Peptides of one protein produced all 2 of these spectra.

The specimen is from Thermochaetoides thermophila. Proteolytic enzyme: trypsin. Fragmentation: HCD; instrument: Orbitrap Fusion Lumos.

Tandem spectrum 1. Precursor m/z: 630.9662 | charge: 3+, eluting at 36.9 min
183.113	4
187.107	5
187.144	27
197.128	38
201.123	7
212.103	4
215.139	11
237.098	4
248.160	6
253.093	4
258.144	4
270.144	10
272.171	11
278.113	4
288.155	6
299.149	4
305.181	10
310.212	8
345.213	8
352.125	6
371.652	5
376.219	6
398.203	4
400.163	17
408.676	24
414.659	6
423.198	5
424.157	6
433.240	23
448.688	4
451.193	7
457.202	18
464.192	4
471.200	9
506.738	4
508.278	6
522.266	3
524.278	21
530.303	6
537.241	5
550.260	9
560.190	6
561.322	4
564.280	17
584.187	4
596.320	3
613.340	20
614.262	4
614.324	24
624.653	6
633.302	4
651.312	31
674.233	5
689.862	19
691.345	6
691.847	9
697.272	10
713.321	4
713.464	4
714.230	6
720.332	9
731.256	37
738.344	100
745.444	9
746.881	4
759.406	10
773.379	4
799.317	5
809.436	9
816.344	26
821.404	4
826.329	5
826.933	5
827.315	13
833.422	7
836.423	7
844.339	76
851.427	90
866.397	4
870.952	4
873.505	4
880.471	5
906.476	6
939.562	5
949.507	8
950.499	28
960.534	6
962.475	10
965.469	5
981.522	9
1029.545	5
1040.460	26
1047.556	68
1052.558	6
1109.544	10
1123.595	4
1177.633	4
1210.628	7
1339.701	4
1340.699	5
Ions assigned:
y2 +TK	248.160
y3 +G	305.181
y4 +A	376.219
y5 +G	433.240
y6 +M	564.280
y7 +S	651.312
y8 +S	738.344
y9 +I	851.427
y10 +V	950.499
y11 +P	1047.556
y11^2+	524.278
b4	560.190
b5 +N	674.233
b6 +G	731.256
b7 +L	844.339
b8^2+ +P	471.200
b9 +V	1040.460
y3-NH3	288.155
y7-H2O	633.302
y8-H2O	720.332
y9-H2O	833.422
y11-H2O	1029.545
b6-NH3	714.230
b7-H2O	826.329
b7-NH3	827.315
a7	816.344
int IS-H2O	183.113
int PV	197.128
int IS	201.123
int HD	253.093
int LPV	310.212
int HDNG	424.157
Assignment: FC[Carbamidomethyl]HDNGLPVISSMGAGTK (prob. 99%)

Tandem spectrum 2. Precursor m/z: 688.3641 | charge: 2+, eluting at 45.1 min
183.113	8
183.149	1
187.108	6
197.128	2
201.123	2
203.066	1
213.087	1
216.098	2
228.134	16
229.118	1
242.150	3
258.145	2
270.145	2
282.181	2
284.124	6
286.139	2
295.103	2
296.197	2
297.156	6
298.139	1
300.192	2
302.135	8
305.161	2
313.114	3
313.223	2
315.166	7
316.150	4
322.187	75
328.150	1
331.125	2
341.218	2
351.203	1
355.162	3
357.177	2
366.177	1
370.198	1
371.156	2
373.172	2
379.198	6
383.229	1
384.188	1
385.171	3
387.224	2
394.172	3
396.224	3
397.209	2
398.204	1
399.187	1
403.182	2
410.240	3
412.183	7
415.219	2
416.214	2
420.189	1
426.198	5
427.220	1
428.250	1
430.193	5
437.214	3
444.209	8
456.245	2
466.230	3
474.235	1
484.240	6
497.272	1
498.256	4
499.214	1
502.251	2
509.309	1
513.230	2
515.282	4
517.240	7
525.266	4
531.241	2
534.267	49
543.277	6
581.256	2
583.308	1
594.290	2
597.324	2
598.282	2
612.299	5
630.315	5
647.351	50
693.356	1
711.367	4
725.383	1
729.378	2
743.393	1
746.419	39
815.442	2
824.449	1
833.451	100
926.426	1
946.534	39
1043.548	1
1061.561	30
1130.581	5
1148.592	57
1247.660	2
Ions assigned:
y2 +FR	322.187
y3 +D	437.214
y4 +P	534.267
y5 +L	647.351
y6 +V	746.419
y7 +S	833.451
y8 +L	946.534
y9 +D	1061.561
y10 +S	1148.592
y11 +V	1247.660
b3 +GAV	228.134
b4 +S	315.166
b5 +D	430.193
b6 +L	543.277
b7 +S	630.315
b8 +V	729.378
y2-NH3	305.161
y3-NH3	420.189
y4-NH3	517.240
y7-H2O	815.442
y9-H2O	1043.548
y10-H2O	1130.581
b4-H2O	297.156
b5-H2O	412.183
b6-H2O	525.266
b7-H2O	612.299
b8-H2O	711.367
b9-H2O	824.449
a6	515.282
int LS-H2O	183.113
int VS	187.108
int LS	201.123
int SD	203.066
int PD	213.087
int DL	229.118
int AVS	258.145
int LSV-H2O	282.181
int VSD-H2O	284.124
int SDL-H2O	298.139
int LSV	300.192
int VSD	302.135
int SDL	316.150
int AVSD	373.172
int SDLS	403.182
int VSDL	415.219
Assignment: GAVSDLSVLPDFR (prob. 99%)

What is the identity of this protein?
THIF-type NAD/FAD binding fold domain-containing protein (CTHT_0014830, G0S1U3, Chaetomium thermophilum).

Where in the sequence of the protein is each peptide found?
FCHDNGLPVISSMGAGTK (236-253), GAVSDLSVLPDFR (316-328).

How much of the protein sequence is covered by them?
6% of the sequence (31 out of 532 residues).